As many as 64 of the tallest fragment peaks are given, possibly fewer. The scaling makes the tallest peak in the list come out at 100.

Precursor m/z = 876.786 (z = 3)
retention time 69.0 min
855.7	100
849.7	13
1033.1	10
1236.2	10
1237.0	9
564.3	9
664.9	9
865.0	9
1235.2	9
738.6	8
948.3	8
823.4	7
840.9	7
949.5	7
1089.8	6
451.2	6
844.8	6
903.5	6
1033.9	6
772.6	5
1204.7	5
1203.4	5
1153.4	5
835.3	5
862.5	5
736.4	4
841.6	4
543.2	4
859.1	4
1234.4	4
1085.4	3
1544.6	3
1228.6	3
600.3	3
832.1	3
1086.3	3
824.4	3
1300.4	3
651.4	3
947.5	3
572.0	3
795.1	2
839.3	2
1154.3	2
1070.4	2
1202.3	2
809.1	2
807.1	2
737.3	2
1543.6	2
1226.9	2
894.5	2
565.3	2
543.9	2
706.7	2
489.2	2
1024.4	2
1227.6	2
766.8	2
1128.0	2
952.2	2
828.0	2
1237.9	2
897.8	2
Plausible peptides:
- [TMTpro]-ALTSSALHGGEM[Oxidation]GGSESGDLK[TMTpro] (very high)
Formula: C97[13C]14H184N26[15N]4O40S
Explained intensity: 31%
Bond coverage: 11 of 20
Protein match: KAT8 regulatory NSL complex subunit 1 (KANSL1, Q7Z3B3)
Protein's organism: Homo sapiens
Precursor neutral mass: 2627.336 Da
Peak identities:
- y1, 451.2
- y2, 564.3
- y4, 736.4
- y5, 823.4
- y9, 1153.4
- y10, 1300.4
- y13, 1543.6
- y14++, 840.9
- y19++, 1070.4
- b2, 489.2
- b6, 835.3
- b7, 948.3
- b8, 1085.4
- b8++, 543.2
- b10++, 600.3
- b11++, 664.9
- b12++, 738.6
- b16++, 903.5
- b19++, 1033.1
- y2 isotope, 565.3
- y4 isotope, 737.3
- y5 isotope, 824.4
- b8 isotope, 1086.3
- y9 isotope, 1154.3

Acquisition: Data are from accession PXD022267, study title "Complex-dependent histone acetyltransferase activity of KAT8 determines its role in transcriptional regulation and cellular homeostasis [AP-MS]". Taxon: Homo sapiens. The sample: strain: THP-1; material: cells, anti-FLAG immunoprecipitate; treatment: anti-FLAG pull-down; mixed bait: parental, FLAG-KANSL2, FLAG-KANSL3, FLAG-KAT8. Proteins were cut into peptides with trypsin. Spectra were acquired by CID fragmentation; the instrument was Orbitrap Fusion Lumos. Low-resolution MS/MS; allow 0.5 m/z on fragment masses.